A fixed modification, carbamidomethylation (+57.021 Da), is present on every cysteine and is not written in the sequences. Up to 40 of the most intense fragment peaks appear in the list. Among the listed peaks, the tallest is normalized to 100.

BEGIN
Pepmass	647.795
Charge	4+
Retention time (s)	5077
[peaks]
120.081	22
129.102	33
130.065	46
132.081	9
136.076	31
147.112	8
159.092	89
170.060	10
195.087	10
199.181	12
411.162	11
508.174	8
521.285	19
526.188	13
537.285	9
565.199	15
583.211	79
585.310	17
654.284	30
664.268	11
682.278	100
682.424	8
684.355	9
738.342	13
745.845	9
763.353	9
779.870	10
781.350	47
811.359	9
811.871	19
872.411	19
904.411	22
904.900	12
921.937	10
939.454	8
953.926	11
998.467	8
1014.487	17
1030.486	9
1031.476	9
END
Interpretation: HGTDDGVVWM[+15.9949]NW[+31.9898]KGSWYSMRK (0.55); alternatively HGTDDGVVWMNW[+31.9898]KGSW[+15.9949]YSMRK (0.30); alternatively something else (0.15)
Localization is not certain.
Taxon: Homo sapiens
Identified fragments for the first candidate: y1-H2O (129.102); Imm-Y (136.076); y1 (147.112); Imm-W (159.092); b2 (195.087); b4 (411.162); b5-H2O (508.174); y4 (521.285); b5 (526.188); b6-H2O (565.199); b6 (583.211); a7 (654.284); b7-H2O (664.268); b7 (682.278); y5 (684.355); b8 (781.350); y12(2+) (811.359); y13-CH4SO(2+) (872.411); y13(2+) (904.411); y14-CH4SO(2+) (921.937); y7-H2O (939.454); y14(2+) (953.926); y8 (1014.487)

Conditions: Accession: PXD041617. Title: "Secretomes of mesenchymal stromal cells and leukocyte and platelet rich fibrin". The sample originates from Homo sapiens. Conditions of this sample: material: L-PRF conditioned medium; extract: conditioned medium, 3 kDa ultrafiltration. The proteins had been digested by trypsin. For these measurements the instrument was LTQ Orbitrap Elite and fragmentation was done by HCD.